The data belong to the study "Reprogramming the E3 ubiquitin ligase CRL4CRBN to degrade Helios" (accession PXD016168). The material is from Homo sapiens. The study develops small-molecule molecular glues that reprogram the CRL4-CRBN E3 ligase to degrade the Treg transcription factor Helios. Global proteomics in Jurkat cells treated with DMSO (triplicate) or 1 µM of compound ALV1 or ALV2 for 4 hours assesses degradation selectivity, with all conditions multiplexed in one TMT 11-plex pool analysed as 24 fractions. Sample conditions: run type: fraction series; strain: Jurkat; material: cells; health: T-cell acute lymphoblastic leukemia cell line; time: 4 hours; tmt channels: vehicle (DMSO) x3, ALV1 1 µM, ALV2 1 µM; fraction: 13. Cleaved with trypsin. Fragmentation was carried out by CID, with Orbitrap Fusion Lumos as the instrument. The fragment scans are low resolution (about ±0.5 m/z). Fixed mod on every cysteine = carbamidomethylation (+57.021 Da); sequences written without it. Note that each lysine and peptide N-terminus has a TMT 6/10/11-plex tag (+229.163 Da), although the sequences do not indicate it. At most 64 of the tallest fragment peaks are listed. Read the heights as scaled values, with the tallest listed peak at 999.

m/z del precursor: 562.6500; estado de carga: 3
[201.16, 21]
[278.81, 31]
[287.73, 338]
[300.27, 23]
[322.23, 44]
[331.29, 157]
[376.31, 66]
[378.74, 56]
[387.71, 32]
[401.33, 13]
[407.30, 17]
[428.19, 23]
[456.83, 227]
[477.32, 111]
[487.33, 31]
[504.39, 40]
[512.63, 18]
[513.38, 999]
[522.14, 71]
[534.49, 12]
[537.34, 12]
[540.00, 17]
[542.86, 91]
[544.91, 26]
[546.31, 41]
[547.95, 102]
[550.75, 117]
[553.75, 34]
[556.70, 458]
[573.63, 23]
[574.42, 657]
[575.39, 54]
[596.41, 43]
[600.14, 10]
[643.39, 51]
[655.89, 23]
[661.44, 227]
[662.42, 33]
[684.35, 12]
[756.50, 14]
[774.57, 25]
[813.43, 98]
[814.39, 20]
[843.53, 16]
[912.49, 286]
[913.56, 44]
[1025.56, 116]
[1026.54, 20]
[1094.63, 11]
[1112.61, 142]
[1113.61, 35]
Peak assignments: b6++ 513.38, y3 574.42, y3++ 287.73, b5 912.49, b5++ 456.83, y4 661.44, y4++ 331.29, b7 1112.61, b6 1025.56, y2 477.32, b7-H2O++ 547.95, b4 813.43, y1 376.31, y5-H2O++ 378.74, y4-H2O 643.39, b5 iso1 913.56, b8-H2O++ 596.41, b6-H2O++ 504.39, b7 iso1 1113.61, y4 iso1 662.42, y5++ 387.71, y5 774.57, b6 iso1 1026.54, b4 iso1 814.39, b2 537.34, b3 684.35
Suggested sequence: FCFEVLSPTK - secure
Formula: C73[13C]8H126N14[15N]2O20S; Calculated monoisotopic mass: 1684.9264 Da; Precursor mass error: +1.0 ppm; Matched intensity: 76%; Bonds covered: 8 of 9; Measured neutral mass: 1684.928 Da